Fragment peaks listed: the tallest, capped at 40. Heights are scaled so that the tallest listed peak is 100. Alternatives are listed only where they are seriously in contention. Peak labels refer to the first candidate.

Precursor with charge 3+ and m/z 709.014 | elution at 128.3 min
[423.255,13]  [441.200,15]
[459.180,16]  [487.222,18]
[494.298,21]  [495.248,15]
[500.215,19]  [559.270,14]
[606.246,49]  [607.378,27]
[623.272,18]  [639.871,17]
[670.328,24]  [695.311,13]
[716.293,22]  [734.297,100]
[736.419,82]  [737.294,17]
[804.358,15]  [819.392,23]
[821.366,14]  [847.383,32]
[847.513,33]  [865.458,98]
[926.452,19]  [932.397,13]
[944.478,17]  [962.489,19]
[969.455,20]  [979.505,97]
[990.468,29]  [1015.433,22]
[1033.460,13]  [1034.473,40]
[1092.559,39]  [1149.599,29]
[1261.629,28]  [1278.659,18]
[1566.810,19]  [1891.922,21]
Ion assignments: 423.255 is y3, 494.298 is y4, 607.378 is y5, 736.419 is y6, 865.458 is y7, 979.505 is y8, 1149.599 is y10, 1278.659 is y11, 606.246 is b5, 734.297 is b6, 847.383 is b7, 1033.460 is b9, 962.489 is y8-NH3, 1261.629 is y11-NH3, 1891.922 is y16-NH3, 441.200 is b4-H2O, 716.293 is b6-H2O, 1015.433 is b9-H2O, 819.392 is a7
Proposed peptides:
1. TDLEM[Oxidation]QIEGLNEELAYLK (99%)
Modified residues: oxidation on M5
Elemental formula: C92H149N21O34S
Share of listed intensity explained: 63%
Bonds covered: 11 of 17
Source protein: Keratin, type I cytoskeletal 15 (KRT15, P19012)
Location: 224-241
Protein's organism: Homo sapiens
Measured neutral mass: 2124.020 Da
Order taken from the database: T1-M5, Y16-K18

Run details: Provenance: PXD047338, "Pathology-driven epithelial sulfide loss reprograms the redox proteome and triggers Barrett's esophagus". Sample organism: Homo sapiens. The sample: material: esophageal biopsy. Proteins were subjected to digestion with trypsin. Measured on timsTOF Pro 2.